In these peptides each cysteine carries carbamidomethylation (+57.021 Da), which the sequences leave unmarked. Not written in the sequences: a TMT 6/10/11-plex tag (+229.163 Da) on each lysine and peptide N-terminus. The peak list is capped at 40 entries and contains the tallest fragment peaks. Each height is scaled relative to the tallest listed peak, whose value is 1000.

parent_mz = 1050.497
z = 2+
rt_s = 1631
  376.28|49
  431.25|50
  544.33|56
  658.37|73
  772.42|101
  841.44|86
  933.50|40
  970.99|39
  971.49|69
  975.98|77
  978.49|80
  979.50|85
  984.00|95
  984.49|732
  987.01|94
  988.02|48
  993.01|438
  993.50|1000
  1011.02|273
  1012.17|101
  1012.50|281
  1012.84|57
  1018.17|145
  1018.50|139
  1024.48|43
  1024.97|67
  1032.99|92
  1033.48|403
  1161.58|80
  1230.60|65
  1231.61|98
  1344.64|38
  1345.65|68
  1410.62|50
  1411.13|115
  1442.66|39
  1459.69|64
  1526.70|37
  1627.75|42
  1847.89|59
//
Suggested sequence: SNINNS[+79.9663]NNNNNNTK
Conf.: 90%
Modified residues: phosphorylation on S6; Formula: C74[13C]8H137N26[15N]2O34P; Explained intensity: 11%; Protein: Uncharacterized protein (PF3D7_1036900, A0A143ZYL5); Residues: 146-159; Residues whose order the peaks leave open: S1-N2, N9-T13
Interpreted peaks: y1 at 376.28, b2 at 431.25, b3 at 544.33, b4 at 658.37, b5 at 772.42, b6-98 at 841.44, y6 at 933.50, y8 at 1161.58, y9-98 at 1230.60, y10-98 at 1344.64

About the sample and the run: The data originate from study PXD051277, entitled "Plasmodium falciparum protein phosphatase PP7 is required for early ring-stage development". Derived from Plasmodium falciparum 3D7. Sample conditions: strain: 3D7 DiCre PP7-HA:loxP; material: schizonts (saponin-lysed parasite pellet); medium: RPMI 1640 with Albumax II in human erythrocytes; extract: SMOAC phosphopeptide enrichment, basic reversed-phase fractionation; tmt channels: vehicle (DMSO) vs rapamycin-induced PP7 disruption, 5 each; fraction: fraction 4. The sample was digested using trypsin. MS instrument: Orbitrap Eclipse | fragmentation: CID.